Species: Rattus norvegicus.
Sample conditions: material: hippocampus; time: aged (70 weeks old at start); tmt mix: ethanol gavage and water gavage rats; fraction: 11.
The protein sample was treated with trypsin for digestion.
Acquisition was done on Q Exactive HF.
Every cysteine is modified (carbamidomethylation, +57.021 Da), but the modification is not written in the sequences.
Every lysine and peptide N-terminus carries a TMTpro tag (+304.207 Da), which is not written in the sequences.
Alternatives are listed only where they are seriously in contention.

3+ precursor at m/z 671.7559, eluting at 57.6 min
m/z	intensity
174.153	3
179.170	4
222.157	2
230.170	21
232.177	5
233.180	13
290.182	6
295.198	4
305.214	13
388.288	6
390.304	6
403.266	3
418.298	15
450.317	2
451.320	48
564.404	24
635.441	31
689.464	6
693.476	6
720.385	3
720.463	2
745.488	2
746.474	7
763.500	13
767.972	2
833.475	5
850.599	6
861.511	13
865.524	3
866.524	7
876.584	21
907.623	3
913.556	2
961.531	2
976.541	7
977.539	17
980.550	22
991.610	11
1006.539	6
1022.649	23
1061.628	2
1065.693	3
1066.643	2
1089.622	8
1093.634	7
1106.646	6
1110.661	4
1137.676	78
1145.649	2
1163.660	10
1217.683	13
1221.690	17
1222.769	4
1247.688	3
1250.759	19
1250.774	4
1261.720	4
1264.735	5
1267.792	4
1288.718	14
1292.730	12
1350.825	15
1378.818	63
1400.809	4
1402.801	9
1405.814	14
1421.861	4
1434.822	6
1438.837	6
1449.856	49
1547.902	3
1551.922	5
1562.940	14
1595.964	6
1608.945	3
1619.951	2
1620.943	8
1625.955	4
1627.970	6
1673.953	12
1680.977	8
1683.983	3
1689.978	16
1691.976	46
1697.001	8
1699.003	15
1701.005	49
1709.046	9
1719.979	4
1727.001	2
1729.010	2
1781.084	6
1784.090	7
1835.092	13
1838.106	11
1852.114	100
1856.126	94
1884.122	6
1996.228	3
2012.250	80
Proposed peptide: LKGDDLQAIK [confident]
Mods: only the fixed ones
Formula: C72[13C]21H160N16[15N]6O25
Mass error: +0.4 ppm
Share of listed intensity explained: 37%
From protein: Heterogeneous nuclear ribonucleoprotein C, isoform CRA_a (Hnrnpc, A6KEG3)
Protein's organism: Rattus norvegicus
Neutral mass: 2012.246 Da
Peak identities:
whole tag	305.214
a1	390.304
b1	418.298
y1	451.320
y2	564.404
y3	635.441
internal KGDD	720.385
y4-H2O	745.488
y4-NH3	746.474
y4	763.500
b2	850.599
y5	876.584
b3	907.623
y6	991.610
b4	1022.649
y7	1106.646
b5	1137.676
y8-H2O	1145.649
y8	1163.660
a6	1222.769
b6	1250.759
a7	1350.825
b7	1378.818
a8	1421.861
b8	1449.856
b9	1562.940
y9	1595.964